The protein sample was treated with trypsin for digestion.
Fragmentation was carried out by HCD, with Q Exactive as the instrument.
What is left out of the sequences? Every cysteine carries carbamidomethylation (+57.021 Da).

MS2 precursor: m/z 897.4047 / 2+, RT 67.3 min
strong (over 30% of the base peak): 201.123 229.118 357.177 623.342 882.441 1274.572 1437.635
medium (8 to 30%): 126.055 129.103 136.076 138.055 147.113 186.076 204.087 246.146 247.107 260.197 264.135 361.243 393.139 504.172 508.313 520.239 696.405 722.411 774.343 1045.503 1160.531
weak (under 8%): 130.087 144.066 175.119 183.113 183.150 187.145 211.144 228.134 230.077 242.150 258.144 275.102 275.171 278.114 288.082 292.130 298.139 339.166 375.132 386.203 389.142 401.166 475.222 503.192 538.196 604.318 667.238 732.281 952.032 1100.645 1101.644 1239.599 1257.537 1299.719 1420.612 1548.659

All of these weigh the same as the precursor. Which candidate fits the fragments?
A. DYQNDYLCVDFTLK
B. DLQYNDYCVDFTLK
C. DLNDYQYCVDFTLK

Select B (DLQYNDYCVDFTLK).

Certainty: very high, 99%
Identified fragments: 129.103 -> y1-H2O, 130.087 -> y1-NH3, 136.076 -> imm. Y, 147.113 -> y1, 201.123 -> a2, 229.118 -> b2, 230.077 -> ND internal, 242.150 -> LQ internal, 260.197 -> y2, 264.135 -> QY-CO internal, 278.114 -> YN internal, 292.130 -> QY internal, 339.166 -> b3-H2O, 357.177 -> b3, 361.243 -> y3, 375.132 -> CVD internal, 393.139 -> YND internal, 508.313 -> y4, 520.239 -> b4, 538.196 -> DYCV internal, 623.342 -> y5, 722.411 -> y6, 732.281 -> b6-NH3, 774.343 -> y12-H2O++, 882.441 -> y7, 1045.503 -> y8, 1160.531 -> y9, 1257.537 -> y10-NH3, 1274.572 -> y10, 1420.612 -> y11-NH3, 1437.635 -> y11, 1548.659 -> y12-NH3